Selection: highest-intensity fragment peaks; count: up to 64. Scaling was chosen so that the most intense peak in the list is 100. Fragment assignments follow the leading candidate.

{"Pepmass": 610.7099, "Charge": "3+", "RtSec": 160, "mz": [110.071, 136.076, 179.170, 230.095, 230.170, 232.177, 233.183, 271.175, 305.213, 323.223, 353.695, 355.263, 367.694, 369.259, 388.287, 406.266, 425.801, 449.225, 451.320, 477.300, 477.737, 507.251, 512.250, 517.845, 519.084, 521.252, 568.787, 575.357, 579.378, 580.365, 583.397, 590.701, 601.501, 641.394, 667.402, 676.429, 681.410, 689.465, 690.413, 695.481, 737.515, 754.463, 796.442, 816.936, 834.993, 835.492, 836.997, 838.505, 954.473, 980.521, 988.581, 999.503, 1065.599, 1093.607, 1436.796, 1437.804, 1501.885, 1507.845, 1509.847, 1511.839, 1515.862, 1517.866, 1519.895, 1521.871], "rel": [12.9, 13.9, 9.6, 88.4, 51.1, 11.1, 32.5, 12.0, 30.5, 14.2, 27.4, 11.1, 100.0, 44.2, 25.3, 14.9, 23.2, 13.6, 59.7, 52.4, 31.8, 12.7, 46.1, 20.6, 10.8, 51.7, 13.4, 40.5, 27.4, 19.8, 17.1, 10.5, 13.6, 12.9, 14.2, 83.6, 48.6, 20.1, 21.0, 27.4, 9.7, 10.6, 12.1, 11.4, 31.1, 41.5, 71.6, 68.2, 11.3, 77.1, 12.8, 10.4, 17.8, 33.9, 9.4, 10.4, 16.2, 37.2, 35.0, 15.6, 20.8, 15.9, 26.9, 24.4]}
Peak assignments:
y_1+ +K(tmtpro)	451.320
y_2+ +E	580.365
y_3+ +T	681.410
y_4+ +D	796.442
y_6+ +PS	980.521
y_7+ +L	1093.607
b_1+ +(tmtpro)-K(tmtpro)	737.515
b_1++	369.259
b_2++ +L	425.801
b_4++ +PS	517.845
b_5++ +D	575.357
b_7++ +TE	690.413
tag ion	305.213
Best hit: (tmtpro)-K(tmtpro)LPSDTEK(tmtpro) (0.99)
Elemental formula: C63[13C]21H143N13[15N]6O24; Share of listed intensity explained: 24%; Backbone bonds with an ion: 6 of 7; Protein: Reticulon-4 (RTN4, Q9NQC3); Protein positions: 980-987; Taxon: Homo sapiens; Observed mass: 1829.108 Da

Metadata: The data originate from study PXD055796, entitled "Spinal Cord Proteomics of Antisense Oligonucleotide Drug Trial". Taxon: Homo sapiens. Conditions of this sample: run type: fraction series; material: spinal cord tissue; extract: high-pH reversed-phase peptide fraction; fraction: 06. Digestion of the proteins employed trypsin. MS/MS on Orbitrap Astral, fragmentation by HCD.